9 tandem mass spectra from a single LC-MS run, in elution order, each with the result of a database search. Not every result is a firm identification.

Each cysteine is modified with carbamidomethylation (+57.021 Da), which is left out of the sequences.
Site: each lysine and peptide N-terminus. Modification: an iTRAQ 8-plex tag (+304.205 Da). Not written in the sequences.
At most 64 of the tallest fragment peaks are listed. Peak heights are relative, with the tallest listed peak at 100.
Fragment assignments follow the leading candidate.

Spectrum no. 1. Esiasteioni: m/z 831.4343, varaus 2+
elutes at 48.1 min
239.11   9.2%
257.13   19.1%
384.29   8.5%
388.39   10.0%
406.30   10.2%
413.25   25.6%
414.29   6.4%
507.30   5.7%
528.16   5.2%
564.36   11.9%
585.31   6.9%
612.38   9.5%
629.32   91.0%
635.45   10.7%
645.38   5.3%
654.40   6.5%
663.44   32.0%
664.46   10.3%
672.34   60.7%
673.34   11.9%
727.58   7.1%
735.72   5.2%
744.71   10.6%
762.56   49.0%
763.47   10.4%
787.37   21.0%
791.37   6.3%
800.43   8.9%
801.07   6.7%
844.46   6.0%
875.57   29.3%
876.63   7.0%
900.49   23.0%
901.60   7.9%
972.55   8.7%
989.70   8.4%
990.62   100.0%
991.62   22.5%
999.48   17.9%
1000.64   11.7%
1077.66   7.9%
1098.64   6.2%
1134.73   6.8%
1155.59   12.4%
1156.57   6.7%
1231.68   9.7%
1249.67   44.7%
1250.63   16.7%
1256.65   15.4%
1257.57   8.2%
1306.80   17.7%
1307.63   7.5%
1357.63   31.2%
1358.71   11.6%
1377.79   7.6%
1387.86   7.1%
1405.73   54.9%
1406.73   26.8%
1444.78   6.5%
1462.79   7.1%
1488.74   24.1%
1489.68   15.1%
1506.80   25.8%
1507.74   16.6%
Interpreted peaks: 239.11 -> y2-H2O, 257.13 -> y2, 406.30 -> b1, 413.25 -> y4, 414.29 -> y4 M+1, 507.30 -> b2, 528.16 -> y5, 564.36 -> b3, 585.31 -> y6, 635.45 -> a4, 645.38 -> b4-H2O, 654.40 -> y7-H2O, 663.44 -> b4, 664.46 -> b4 M+1, 672.34 -> y7, 673.34 -> y7 M+1, 762.56 -> b5, 763.47 -> b5 M+1, 787.37 -> y8, 875.57 -> b6, 876.63 -> b6 M+1, 900.49 -> y9, 901.60 -> y9 M+1, 972.55 -> b7-H2O, 990.62 -> b7, 991.62 -> b7 M+1, 999.48 -> y10, 1000.64 -> y10 M+1, 1077.66 -> b8, 1098.64 -> y11, 1134.73 -> b9, 1155.59 -> y12, 1156.57 -> y12 M+1, 1231.68 -> b10-H2O, 1249.67 -> b10, 1250.63 -> b10 M+1, 1256.65 -> y13, 1257.57 -> y13 M+1, 1306.80 -> b11, 1307.63 -> b11 M+1, 1377.79 -> a12, 1387.86 -> b12-H2O, 1405.73 -> b12, 1406.73 -> b12 M+1, 1488.74 -> b13-H2O, 1489.68 -> b13-H2O M+1, 1506.80 -> b13, 1507.74 -> b13 M+1
Ranking:
#1 TTGVVLDSGDGVTH, confident, 99%
Mods: only the fixed ones
Calculated mass: 1660.8575 Da
Error: -2.1 ppm
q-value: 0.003
Observed mass: 1660.854 Da

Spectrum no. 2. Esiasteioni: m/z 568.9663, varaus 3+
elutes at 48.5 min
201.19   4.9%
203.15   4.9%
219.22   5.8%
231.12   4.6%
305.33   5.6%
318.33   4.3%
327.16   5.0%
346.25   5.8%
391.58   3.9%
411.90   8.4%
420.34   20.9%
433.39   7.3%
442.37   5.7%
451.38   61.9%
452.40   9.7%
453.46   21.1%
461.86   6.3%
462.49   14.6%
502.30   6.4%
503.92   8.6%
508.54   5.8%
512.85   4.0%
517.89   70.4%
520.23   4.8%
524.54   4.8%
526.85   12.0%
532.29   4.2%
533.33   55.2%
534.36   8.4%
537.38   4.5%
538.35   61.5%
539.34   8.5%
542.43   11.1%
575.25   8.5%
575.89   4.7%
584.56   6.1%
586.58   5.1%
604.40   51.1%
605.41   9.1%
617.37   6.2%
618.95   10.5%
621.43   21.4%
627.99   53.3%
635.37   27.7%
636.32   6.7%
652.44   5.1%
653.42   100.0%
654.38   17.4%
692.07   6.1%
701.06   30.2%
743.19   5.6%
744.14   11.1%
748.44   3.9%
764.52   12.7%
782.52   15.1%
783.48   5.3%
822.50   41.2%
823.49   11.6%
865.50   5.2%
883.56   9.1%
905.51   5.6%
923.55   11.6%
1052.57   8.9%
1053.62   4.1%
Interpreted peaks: 411.90 -> b4++, 420.34 -> b1, 442.37 -> y5++, 451.38 -> y1, 452.40 -> y1 M+1, 453.46 -> b5-H2O++, 462.49 -> b5++, 517.89 -> b6-H2O++, 526.85 -> b6++, 533.33 -> b2, 534.36 -> b2 M+1, 538.35 -> y2, 539.34 -> y2 M+1, 542.43 -> y6-H2O++, 575.25 -> b7-H2O++, 584.56 -> b7++, 604.40 -> b3, 605.41 -> b3 M+1, 618.95 -> b8-H2O++, 627.99 -> b8++, 653.42 -> y3, 654.38 -> y3 M+1, 764.52 -> y4-H2O, 782.52 -> y4, 783.48 -> y4 M+1, 822.50 -> b4, 823.49 -> b4 M+1, 865.50 -> y5-H2O, 883.56 -> y5, 905.51 -> b5-H2O, 923.55 -> b5, 1052.57 -> b6, 1053.62 -> b6 M+1
Ranking:
#1 DIAW[Dioxidation]TEDSK, fairly confident, 90%
Mods: dioxidation on W4
Calculated mass: 1703.8828 Da
Error: -3.3 ppm
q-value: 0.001
Observed mass: 1703.877 Da

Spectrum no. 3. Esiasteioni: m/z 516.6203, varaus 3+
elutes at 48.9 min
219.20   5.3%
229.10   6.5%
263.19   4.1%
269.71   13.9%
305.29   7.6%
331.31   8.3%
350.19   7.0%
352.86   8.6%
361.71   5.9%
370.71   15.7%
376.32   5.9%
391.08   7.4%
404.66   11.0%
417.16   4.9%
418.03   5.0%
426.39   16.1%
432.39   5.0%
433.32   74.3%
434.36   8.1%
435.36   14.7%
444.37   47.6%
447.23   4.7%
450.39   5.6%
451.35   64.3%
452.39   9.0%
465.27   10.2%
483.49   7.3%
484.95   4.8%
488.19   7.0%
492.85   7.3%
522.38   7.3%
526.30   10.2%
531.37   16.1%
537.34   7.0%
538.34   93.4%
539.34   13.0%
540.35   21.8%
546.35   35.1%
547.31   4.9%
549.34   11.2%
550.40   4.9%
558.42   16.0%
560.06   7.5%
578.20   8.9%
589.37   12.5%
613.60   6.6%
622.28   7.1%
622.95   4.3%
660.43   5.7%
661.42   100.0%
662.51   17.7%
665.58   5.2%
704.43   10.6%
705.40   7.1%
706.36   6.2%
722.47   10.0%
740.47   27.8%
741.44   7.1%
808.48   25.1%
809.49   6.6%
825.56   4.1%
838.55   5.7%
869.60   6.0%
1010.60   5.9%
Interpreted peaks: 269.71 -> y2++, 331.31 -> b3++, 370.71 -> y4++, 404.66 -> b4++, 433.32 -> b1, 435.36 -> y5-H2O++, 444.37 -> y5++, 451.35 -> y1, 452.39 -> y1 M+1, 538.34 -> y2, 539.34 -> y2 M+1, 540.35 -> b7-H2O++, 546.35 -> b2, 547.31 -> b2 M+1, 549.34 -> b7++ or y7-H2O++, 558.42 -> y7++, 661.42 -> b3, 662.51 -> b3 M+1, 722.47 -> y4-H2O, 740.47 -> y4, 741.44 -> y4 M+1, 808.48 -> b4, 809.49 -> b4 M+1, 1010.60 -> b6
Ranking:
#1 QLDFN[Deamidated]SSK, fairly confident, 95%
Mods: deamidation on N5
Calculated mass: 1546.8452 Da
Error: -4.0 ppm
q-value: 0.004
Observed mass: 1546.839 Da

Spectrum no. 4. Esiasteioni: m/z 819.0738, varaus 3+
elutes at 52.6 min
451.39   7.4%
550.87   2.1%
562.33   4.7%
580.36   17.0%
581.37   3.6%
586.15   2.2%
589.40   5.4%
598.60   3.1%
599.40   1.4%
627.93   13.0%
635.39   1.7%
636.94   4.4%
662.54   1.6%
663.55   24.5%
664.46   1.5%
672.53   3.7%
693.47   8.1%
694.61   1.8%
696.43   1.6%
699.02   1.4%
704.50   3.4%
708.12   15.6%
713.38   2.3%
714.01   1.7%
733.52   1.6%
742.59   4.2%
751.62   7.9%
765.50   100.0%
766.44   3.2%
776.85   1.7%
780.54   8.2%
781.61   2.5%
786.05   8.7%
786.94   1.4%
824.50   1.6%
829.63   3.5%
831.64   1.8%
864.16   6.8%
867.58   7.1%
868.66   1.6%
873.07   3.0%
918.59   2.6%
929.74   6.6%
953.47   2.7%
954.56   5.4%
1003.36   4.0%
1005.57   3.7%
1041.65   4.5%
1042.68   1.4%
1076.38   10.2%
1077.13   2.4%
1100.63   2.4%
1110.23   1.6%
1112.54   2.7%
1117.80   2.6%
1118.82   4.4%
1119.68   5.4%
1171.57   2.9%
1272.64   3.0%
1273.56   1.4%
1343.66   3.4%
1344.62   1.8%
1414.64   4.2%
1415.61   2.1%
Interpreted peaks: 451.39 -> y1, 562.33 -> y2-H2O, 580.36 -> y2, 581.37 -> y2 M+1, 627.93 -> b8-H2O++, 636.94 -> b8++, 663.55 -> b9-H2O++, 672.53 -> b9++, 693.47 -> y3, 694.61 -> y3 M+1, 696.43 -> b3, 708.12 -> b10++, 780.54 -> y4, 781.61 -> y4 M+1, 786.05 -> b12-H2O++, 867.58 -> y5, 868.66 -> y5 M+1, 873.07 -> b14-H2O++, 953.47 -> b5, 954.56 -> y6, 1041.65 -> y7, 1042.68 -> y7 M+1, 1100.63 -> b6, 1112.54 -> y8, 1171.57 -> b7, 1272.64 -> b8, 1273.56 -> b8 M+1, 1343.66 -> b9, 1344.62 -> b9 M+1, 1414.64 -> b10, 1415.61 -> b10 M+1
Ranking:
#1 DFEQEM[Oxidation]ATAASSSSLEK, confident, 99%
Mods: oxidation on M6
Calculated mass: 2454.2046 Da
Error: -2.0 ppm
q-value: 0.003
Observed mass: 2454.200 Da

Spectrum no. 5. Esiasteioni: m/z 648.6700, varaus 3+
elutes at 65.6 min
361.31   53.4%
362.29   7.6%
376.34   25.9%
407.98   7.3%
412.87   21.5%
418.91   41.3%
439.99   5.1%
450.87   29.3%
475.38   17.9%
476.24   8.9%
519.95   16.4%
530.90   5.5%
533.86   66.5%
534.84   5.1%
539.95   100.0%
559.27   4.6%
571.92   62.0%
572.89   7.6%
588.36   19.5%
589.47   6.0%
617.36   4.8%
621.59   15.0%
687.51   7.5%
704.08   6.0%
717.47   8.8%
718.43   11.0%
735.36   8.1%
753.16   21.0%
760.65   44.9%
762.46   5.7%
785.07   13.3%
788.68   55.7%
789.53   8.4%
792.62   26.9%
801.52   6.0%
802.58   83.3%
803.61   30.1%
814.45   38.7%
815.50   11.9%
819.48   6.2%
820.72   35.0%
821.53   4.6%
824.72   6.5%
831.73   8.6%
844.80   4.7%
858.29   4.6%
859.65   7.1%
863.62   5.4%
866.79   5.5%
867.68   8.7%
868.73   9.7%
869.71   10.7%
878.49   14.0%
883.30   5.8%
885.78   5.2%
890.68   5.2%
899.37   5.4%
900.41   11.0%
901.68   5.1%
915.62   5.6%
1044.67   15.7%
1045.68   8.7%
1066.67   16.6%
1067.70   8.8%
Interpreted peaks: no assignments
Ranking: not identified
Observed mass: 1942.988 Da

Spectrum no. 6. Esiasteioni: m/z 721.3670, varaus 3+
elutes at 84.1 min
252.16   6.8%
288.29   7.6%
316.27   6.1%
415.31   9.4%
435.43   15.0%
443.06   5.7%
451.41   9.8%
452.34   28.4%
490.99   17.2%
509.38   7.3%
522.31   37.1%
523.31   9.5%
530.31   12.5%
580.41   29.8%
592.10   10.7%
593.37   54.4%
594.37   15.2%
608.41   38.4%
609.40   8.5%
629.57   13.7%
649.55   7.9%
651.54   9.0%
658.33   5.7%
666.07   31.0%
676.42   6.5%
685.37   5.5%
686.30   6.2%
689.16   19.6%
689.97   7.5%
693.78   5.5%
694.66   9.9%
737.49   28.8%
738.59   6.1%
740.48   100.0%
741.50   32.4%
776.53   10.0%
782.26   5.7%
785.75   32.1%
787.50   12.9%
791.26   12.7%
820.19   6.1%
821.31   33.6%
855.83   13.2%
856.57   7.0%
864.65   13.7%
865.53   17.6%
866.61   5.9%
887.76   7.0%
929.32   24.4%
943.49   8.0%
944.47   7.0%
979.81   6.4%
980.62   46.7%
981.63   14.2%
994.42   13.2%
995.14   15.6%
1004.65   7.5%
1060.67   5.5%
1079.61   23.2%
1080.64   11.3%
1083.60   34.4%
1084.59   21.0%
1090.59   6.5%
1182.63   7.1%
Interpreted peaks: 288.29 -> y2, 435.43 -> y3, 452.34 -> b1, 490.99 -> b6++, 509.38 -> b2, 522.31 -> y4, 523.31 -> y4 M+1, 580.41 -> a3, 592.10 -> y10++, 593.37 -> y5, 594.37 -> y5 M+1, 608.41 -> b3, 609.40 -> b3 M+1, 649.55 -> y11++, 737.49 -> b4, 738.59 -> b4 M+1, 740.48 -> y6, 741.50 -> y6 M+1, 776.53 -> b11-H2O++, 785.75 -> b11++, 821.31 -> b12++, 855.83 -> y15++ or b13-H2O++, 864.65 -> b13++, 865.53 -> b5, 866.61 -> b5 M+1, 980.62 -> b6, 981.63 -> b6 M+1, 994.42 -> b15++, 1079.61 -> b7, 1080.64 -> b7 M+1, 1083.60 -> y9, 1084.59 -> y9 M+1, 1182.63 -> y10
Ranking:
#1 FGVEQDVD[Dehydrated]M[Oxidation]VFASFIR, fairly confident, 85%
Mods: dehydration on D8 and oxidation on M9
Calculated mass: 2161.0821 Da
Error: -1.3 ppm
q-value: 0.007
Observed mass: 2161.079 Da

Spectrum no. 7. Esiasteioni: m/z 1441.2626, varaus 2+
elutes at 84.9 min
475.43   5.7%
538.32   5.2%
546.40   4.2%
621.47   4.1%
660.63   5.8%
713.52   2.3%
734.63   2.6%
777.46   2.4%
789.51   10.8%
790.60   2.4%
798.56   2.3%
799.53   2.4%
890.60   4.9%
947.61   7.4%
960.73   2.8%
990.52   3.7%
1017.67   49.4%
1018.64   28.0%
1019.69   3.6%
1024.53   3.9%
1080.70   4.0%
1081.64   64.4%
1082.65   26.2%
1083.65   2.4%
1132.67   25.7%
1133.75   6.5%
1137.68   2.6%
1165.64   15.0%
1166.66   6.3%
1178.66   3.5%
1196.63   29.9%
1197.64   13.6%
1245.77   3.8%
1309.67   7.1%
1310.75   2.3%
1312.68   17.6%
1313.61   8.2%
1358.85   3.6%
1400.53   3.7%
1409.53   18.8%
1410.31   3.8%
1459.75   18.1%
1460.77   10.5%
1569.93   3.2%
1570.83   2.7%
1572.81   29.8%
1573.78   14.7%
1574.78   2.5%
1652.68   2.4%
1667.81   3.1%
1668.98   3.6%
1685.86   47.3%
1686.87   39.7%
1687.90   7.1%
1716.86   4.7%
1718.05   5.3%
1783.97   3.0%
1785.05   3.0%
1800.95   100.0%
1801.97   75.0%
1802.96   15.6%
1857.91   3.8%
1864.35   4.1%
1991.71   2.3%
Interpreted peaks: 475.43 -> b2, 538.32 -> y2, 546.40 -> b3, 789.51 -> b5, 790.60 -> b5 M+1, 798.56 -> y4, 890.60 -> b6, 947.61 -> b7, 990.52 -> a8, 1024.53 -> y6, 1081.64 -> y7, 1082.65 -> y7 M+1, 1137.68 -> a9, 1165.64 -> b9, 1166.66 -> b9 M+1, 1178.66 -> y8-H2O, 1196.63 -> y8, 1197.64 -> y8 M+1, 1309.67 -> y9, 1310.75 -> y9 M+1, 1312.68 -> b10, 1313.61 -> b10 M+1, 1459.75 -> b11, 1460.77 -> b11 M+1, 1569.93 -> y11, 1570.83 -> y11 M+1, 1572.81 -> b12, 1573.78 -> b12 M+1, 1668.98 -> b13-NH3, 1685.86 -> b13, 1686.87 -> b13 M+1, 1716.86 -> y12, 1718.05 -> y12 M+1, 1783.97 -> b14-NH3, 1785.05 -> b14-NH3 M+1, 1800.95 -> b14, 1801.97 -> b14 M+1, 1857.91 -> b15
Ranking:
#1 AVANETGAFFFLIN[Deamidated]GPEIM[Oxidation]SK, fairly confident, 95%
Mods: deamidation on N14 and oxidation on M19
Calculated mass: 2880.5193 Da
Error: -3.0 ppm
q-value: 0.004
Observed mass: 2880.511 Da

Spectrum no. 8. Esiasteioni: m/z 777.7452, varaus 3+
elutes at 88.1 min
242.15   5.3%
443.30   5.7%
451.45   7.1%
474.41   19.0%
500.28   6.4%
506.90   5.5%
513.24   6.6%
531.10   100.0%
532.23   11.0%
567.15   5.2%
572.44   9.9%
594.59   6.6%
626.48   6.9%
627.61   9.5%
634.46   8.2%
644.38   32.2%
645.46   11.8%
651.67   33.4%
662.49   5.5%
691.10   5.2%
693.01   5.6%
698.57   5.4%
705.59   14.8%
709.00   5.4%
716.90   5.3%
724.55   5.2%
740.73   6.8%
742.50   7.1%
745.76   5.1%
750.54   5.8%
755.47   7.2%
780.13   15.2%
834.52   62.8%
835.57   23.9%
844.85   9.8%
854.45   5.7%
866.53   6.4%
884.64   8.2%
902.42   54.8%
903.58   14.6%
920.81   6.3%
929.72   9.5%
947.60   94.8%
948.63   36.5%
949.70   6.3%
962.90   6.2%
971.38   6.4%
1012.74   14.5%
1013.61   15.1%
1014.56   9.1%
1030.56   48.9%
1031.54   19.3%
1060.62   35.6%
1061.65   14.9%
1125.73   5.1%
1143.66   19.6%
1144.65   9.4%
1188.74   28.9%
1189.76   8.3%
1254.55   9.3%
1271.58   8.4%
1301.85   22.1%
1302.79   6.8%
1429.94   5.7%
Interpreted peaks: 474.41 -> b6++, 506.90 -> y9-H2O++, 513.24 -> y5-H2O, 531.10 -> b7++ or y5, 572.44 -> y10++, 626.48 -> y6-H2O, 627.61 -> y11-H2O++, 634.46 -> b3, 644.38 -> y6, 645.46 -> y6 M+1, 651.67 -> b9++, 693.01 -> y12++, 705.59 -> b4, 755.47 -> y7-H2O, 780.13 -> b11++, 834.52 -> b5, 835.57 -> b5 M+1, 844.85 -> b12++, 902.42 -> y8, 903.58 -> y8 M+1, 947.60 -> b6, 948.63 -> b6 M+1, 971.38 -> b15++, 1030.56 -> y9, 1031.54 -> y9 M+1, 1060.62 -> b7, 1061.65 -> b7 M+1, 1143.66 -> y10, 1144.65 -> y10 M+1, 1188.74 -> b8, 1189.76 -> b8 M+1, 1271.58 -> y11, 1301.85 -> b9, 1302.79 -> b9 M+1, 1429.94 -> b10
Ranking:
#1 SLEAEILQLQEELAS[Dehydrated]SER, tentative, 50%
#2 SLEAEILQLQEELASS[Dehydrated]ER, doubtful, 30%
These differ only in where the modification sits.
Observed mass: 2330.214 Da

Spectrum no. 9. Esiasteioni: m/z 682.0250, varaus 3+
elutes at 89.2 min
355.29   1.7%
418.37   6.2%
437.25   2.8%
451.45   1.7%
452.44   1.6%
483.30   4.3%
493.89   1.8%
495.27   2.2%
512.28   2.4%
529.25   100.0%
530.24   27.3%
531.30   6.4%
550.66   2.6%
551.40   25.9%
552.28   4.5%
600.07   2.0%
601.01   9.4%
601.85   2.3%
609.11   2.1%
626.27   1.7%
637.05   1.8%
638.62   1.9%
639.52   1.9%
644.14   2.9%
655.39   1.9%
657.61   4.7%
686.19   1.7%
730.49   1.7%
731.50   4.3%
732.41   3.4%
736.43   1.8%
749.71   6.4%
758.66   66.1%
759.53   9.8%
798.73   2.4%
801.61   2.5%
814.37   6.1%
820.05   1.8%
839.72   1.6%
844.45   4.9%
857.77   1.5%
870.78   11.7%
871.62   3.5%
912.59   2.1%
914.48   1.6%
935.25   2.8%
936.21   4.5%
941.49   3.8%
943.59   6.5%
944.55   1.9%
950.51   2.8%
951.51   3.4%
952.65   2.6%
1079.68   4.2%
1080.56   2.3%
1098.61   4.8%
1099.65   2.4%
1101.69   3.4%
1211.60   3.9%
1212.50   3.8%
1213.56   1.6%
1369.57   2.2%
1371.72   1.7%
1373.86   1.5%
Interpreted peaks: 418.37 -> b1, 512.28 -> y4-NH3, 529.25 -> y4, 530.24 -> y4 M+1, 551.40 -> b7++, 601.01 -> b8++, 657.61 -> b9++, 731.50 -> y6, 758.66 -> b11++, 801.61 -> b5, 844.45 -> y7, 870.78 -> b13++, 943.59 -> y8, 944.55 -> y8 M+1, 1101.69 -> b7
Ranking:
#1 LIQAAYDVLSDPQER, carrying a sodium ion in place of a proton (+21.982 Da) at an undetermined site, fairly confident, 90%
Observed mass: 2043.053 Da

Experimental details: organism=Rattus rattus. The sample: material: INS-1E insulinoma cells; strain: INS-1E. The protease here was trypsin. Fragment spectra were generated by CID and measured on LTQ Orbitrap Velos. MS2 resolution: low (0.5 m/z tolerance).